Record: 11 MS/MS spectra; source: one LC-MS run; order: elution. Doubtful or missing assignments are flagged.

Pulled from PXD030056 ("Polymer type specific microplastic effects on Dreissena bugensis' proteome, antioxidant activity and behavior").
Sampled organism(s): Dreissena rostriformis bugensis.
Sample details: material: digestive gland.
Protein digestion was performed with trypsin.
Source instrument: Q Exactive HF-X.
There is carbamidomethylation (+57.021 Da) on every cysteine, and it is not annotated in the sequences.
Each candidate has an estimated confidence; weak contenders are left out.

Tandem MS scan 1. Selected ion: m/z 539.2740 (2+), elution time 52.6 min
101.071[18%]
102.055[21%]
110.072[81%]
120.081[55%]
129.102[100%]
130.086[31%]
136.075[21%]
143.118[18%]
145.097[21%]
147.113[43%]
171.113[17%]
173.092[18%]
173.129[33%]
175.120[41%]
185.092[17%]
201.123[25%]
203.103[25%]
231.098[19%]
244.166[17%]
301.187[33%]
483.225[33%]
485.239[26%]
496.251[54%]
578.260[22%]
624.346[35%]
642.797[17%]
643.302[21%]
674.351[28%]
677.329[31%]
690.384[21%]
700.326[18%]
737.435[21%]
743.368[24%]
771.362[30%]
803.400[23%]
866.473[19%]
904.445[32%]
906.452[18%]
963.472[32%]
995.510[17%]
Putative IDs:
1. ATTEELMGPK selected as M+1 (very likely)
Assigned peaks:
129.102	y1-H2O
147.113	y1
301.187	y3
904.445	y8
130.086	y1-NH3
674.351	y6
803.400	y7
145.097	a2
102.055	E immonium
173.092	b2
244.166	y2

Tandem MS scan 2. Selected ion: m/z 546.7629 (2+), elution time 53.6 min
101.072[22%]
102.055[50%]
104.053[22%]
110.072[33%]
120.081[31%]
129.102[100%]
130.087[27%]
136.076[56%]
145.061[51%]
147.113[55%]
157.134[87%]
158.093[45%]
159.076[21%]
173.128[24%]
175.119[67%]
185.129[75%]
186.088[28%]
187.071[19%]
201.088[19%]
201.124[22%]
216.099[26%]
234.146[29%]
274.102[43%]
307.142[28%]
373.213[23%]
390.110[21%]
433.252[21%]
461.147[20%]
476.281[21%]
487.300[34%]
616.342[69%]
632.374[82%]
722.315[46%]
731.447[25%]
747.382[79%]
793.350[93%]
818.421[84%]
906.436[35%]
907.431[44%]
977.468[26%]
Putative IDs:
1. SGEAMEQALR selected as M+1 (near certain)
Assigned peaks:
818.421	y7
747.382	y6
616.342	y5
175.119	y1
145.061	b2
102.055	E immonium
158.093	y1-NH3
274.102	b3
487.300	y4
101.072	Q immonium
104.053	M immonium

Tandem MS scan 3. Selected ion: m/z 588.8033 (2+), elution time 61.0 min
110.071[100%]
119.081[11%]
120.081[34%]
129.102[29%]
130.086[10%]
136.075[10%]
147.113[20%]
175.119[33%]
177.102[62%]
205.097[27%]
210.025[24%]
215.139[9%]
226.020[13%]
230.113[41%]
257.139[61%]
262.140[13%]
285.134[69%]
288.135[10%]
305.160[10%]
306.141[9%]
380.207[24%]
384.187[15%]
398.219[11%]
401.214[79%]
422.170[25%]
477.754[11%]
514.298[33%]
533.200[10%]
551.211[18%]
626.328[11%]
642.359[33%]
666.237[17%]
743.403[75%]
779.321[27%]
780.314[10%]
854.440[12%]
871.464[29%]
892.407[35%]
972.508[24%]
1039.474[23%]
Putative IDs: no confident match

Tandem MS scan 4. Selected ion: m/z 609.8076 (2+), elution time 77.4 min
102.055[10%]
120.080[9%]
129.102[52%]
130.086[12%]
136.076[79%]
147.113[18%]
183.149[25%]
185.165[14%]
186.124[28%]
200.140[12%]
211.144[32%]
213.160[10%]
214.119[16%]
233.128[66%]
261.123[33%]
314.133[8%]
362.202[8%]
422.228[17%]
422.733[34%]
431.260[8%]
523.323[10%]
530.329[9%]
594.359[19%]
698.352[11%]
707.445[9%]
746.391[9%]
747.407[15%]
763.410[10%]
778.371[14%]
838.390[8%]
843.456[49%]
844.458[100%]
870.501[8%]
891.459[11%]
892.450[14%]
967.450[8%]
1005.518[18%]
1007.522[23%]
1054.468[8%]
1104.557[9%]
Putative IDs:
1. NVNIGADWTTK (very likely)
Assigned peaks:
129.102	y1-H2O
186.124	a2
147.113	y1
214.119	b2
778.371	y7
130.086	y1-NH3
891.459	y8
1104.557	y10

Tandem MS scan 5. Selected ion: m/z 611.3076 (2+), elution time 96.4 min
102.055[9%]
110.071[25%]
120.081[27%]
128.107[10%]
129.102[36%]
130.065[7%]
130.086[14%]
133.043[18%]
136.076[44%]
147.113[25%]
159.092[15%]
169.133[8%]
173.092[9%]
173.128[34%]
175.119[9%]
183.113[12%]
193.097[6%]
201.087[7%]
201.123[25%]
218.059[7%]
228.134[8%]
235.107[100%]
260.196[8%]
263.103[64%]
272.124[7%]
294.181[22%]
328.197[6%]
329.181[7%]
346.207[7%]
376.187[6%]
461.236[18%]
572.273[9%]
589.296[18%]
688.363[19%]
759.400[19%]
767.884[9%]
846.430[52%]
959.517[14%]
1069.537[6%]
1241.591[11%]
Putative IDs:
1. DFLSAVQDQAK (near certain)
Assigned peaks:
235.107	a2
263.103	b2
846.430	y8
129.102	y1-H2O
120.081	F immonium
147.113	y1
201.123	y2-NH3
688.363	y6
759.400	y7
589.296	y5
461.236	y4
130.086	y1-NH3
959.517	y9
572.273	y5-NH3
228.134	internal VQ
329.181	y3-NH3
346.207	y3
328.197	y3-H2O
376.187	b3

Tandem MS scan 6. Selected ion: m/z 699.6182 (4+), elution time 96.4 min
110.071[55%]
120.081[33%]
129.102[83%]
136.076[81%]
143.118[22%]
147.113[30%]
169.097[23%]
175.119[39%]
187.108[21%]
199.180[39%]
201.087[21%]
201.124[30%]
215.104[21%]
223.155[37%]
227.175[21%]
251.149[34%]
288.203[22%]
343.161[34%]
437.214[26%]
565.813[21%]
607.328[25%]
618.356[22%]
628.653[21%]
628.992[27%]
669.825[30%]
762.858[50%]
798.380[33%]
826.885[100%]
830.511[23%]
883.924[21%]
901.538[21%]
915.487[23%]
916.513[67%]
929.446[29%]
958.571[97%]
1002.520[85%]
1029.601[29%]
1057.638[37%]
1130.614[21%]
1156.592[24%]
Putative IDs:
1. HIADIRADDMTVEGAGIIGLQAGTNKK selected as M+1 (very likely)
Assigned peaks:
826.885	b16^2
129.102	y1-H2O
916.513	y9
110.071	H immonium
762.858	b14^2
223.155	a2
251.149	b2
798.380	b15^2
147.113	y1
669.825	b12^2
1029.601	y10
437.214	b4
618.356	y6

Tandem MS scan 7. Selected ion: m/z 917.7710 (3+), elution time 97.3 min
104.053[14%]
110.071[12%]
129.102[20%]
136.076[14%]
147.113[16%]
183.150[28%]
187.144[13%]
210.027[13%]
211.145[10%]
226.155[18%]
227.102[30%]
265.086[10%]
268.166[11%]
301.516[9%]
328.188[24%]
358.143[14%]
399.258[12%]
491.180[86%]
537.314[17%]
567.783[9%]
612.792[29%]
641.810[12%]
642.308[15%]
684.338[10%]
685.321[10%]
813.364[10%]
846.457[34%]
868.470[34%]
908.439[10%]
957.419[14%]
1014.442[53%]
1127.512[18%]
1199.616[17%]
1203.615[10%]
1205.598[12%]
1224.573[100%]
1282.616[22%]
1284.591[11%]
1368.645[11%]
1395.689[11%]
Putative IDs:
1. MSDEPKPVLNGGGLMP[Oxidation]LGGAEETSGYK selected as M+1 (toss-up)
Assigned peaks:
1224.573	y12
612.792	y12^2
1282.616	b13
129.102	y1-H2O
147.113	y1
642.308	b13^2 isotope
136.076	Y immonium
104.053	M immonium
641.810	b13^2
1395.689	b14
813.364	y7

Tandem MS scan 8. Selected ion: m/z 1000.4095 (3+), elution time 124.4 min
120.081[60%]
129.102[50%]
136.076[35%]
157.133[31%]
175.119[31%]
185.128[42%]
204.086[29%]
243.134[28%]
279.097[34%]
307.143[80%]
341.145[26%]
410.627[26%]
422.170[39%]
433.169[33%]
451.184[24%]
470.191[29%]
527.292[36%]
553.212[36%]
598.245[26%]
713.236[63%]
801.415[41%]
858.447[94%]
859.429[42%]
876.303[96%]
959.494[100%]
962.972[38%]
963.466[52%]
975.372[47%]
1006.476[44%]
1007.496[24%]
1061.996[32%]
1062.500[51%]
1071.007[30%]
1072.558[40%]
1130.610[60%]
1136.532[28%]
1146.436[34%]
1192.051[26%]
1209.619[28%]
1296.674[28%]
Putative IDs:
1. YDATMIEINPMSEDNQGNVFCM[Oxidation]DCK selected as M+1 (very likely)
Assigned peaks:
876.303	y6
307.143	y2
120.081	F immonium
129.102	y1-H2O
975.372	y7
422.170	y3
136.076	Y immonium
1146.436	y9
279.097	b2
433.169	b4-H2O
451.184	b4

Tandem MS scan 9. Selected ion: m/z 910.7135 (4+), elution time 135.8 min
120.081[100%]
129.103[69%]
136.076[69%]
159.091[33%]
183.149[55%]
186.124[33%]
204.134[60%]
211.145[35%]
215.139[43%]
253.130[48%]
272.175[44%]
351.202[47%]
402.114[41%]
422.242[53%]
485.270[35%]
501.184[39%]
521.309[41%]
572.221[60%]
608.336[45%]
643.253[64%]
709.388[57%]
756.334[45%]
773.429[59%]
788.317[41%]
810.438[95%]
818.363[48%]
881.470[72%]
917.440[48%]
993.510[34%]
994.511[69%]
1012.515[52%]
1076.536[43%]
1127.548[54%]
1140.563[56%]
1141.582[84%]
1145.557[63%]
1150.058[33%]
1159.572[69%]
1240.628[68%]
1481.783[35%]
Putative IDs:
1. GKEAVLGTNPICVAAPAKDGDSFVLDMATTSVAFGK selected as M+2 (very likely)
Assigned peaks:
120.081	F immonium
810.438	y8
1141.582	b23-NH3^2
881.470	y9
129.103	y1-H2O
994.511	y10-H2O
1240.628	b12
1145.557	b34^3
204.134	y2
709.388	y7
183.149	internal PI-CO
1127.548	y11
422.242	y4
1012.515	y10
351.202	y3
608.336	y6
1076.536	b22^2
521.309	y5
485.270	b5
211.145	internal PI
1481.783	b15
186.124	b2
1150.058	b23^2

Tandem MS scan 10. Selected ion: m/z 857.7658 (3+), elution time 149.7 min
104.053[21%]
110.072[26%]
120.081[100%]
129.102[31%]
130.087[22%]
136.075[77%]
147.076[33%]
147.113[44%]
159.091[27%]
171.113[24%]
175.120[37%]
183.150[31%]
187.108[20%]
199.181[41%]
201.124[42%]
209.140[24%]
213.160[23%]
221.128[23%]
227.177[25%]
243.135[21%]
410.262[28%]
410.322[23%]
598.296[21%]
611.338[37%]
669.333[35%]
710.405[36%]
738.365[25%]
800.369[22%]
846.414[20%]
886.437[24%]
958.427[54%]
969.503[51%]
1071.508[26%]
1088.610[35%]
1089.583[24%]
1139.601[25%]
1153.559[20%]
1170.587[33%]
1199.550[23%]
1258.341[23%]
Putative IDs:
1. HVFDVASSDLVNM[Oxidation]GICVVSYTLK selected as M+1 (very likely)
Assigned peaks:
120.081	F immonium
136.075	Y immonium
958.427	b9
969.503	y8
147.113	y1
611.338	y5
710.405	y6
669.333	b6
129.102	y1-H2O
110.072	H immonium
1071.508	b10
1139.601	y10
209.140	a2
171.113	internal VA
213.160	internal LV
130.087	y1-NH3
104.053	M immonium
598.296	b5
187.108	internal VS

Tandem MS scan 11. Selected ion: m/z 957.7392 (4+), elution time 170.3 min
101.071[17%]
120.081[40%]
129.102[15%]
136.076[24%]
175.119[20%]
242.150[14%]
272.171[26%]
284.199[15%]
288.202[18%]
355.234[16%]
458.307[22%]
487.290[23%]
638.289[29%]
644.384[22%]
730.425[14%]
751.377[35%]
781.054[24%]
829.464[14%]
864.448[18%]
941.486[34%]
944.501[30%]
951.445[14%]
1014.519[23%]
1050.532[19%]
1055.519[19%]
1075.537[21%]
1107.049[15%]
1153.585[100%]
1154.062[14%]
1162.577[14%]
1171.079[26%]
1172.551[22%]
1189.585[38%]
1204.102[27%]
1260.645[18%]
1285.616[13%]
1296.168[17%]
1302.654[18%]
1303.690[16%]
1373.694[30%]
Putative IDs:
1. DTANHVILGTQQFKPTEFANQIALNMDNAWGILR selected as M+1 (very likely)
Assigned peaks:
120.081	F immonium
1189.585	y10
751.377	b7
944.501	y8
1373.694	y12
638.289	b6
1171.079	b21^2
781.054	b21^3
1014.519	b18^2
458.307	y4
644.384	y5
1172.551	y10-NH3
1075.537	y9
175.119	y1
864.448	b8
1302.654	y11
288.202	y2
1260.645	b12-H2O
101.071	Q immonium
1107.049	b20^2
242.150	internal QI
1162.577	b21-NH3^2
829.464	y7
1285.616	y11-NH3